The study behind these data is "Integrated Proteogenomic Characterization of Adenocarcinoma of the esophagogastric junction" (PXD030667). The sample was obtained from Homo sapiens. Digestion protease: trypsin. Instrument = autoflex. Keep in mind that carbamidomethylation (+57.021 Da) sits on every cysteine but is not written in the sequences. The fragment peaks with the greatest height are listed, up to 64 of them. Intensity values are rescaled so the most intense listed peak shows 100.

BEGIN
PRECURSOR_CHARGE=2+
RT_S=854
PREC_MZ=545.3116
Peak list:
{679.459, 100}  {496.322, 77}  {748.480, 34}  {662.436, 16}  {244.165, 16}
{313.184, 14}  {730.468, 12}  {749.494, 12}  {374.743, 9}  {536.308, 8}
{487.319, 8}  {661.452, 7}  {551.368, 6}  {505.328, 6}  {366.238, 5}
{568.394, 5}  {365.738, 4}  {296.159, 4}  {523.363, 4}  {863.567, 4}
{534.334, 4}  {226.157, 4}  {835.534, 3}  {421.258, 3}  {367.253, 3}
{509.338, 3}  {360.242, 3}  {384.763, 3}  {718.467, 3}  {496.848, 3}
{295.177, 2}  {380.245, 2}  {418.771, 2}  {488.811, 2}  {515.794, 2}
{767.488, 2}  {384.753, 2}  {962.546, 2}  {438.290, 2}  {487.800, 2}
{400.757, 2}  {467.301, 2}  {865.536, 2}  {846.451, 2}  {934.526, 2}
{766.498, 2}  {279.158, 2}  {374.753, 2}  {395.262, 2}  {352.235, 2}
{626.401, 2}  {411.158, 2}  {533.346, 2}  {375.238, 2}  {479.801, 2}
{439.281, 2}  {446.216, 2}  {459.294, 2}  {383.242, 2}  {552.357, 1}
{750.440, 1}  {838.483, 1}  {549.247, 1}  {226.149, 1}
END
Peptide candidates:
- RPIAIKS[Phospho]PK (prob. 99%)
Chemical formula: C46H85N14O14P; Monoisotopic mass: 1088.6107 Da; Share of listed intensity explained: 70%; Backbone bonds with an ion: 4 of 8; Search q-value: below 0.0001; Residues whose order the peaks leave open: R1-A4, P8-K9
Ions assigned:
679.459,b6
496.322,precursor-H3PO4^2+
748.480,b7-H3PO4
662.436,b6-NH3
244.165,y2
313.184,y3-H3PO4
374.743,b7-H3PO4^2+
536.308,precursor-H2O^2+
661.452,b6-H2O
551.368,b5
523.363,int(PIAIK)
534.334,b5-NH3
835.534,y8-H3PO4
421.258,b4-NH3
438.290,b4
846.451,b7
395.262,int(PIAI)
411.158,y3
533.346,b5-H2O